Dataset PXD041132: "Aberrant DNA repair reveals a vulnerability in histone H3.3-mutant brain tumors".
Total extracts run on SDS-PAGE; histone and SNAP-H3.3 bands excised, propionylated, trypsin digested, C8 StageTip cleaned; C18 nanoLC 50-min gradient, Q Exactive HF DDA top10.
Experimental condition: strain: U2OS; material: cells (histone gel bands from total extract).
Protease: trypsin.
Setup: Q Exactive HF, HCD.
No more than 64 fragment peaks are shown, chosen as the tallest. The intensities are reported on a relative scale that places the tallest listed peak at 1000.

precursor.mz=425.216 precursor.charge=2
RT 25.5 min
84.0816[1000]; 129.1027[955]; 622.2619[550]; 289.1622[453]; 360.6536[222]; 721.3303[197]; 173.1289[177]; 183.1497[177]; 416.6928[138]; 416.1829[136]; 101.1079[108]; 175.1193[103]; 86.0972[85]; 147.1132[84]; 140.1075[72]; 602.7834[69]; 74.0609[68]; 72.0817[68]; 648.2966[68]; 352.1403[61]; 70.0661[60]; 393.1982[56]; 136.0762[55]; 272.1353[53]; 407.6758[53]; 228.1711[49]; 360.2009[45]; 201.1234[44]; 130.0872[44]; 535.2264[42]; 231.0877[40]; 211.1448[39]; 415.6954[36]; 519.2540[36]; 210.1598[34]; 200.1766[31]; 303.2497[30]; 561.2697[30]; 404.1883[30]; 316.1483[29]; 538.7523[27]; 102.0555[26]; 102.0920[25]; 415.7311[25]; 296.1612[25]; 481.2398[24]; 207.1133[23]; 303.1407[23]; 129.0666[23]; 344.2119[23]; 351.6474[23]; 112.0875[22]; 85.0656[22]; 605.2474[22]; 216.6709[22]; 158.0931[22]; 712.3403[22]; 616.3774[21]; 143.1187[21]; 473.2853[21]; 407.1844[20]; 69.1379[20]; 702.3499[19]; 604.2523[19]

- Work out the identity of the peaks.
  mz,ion
175.1193,y1 +R
289.1622,y2 +N
404.1883,y3 +D
535.2264,y4 +M
622.2619,y5 +S
721.3303,y6 +V
228.1711,b2 +KV
561.2697,b5 +SMD
158.0931,y1-NH3
272.1353,y2-NH3
604.2523,y5-H2O
210.1598,b2-H2O
211.1448,b2-NH3
101.1079,a1
200.1766,a2
72.0817,imm. V
84.0816,imm. K-NH3
112.0875,imm. R-NH3

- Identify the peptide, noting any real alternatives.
  KVSMDNR, 99%

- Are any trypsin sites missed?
  Missed sites: 1, after K1.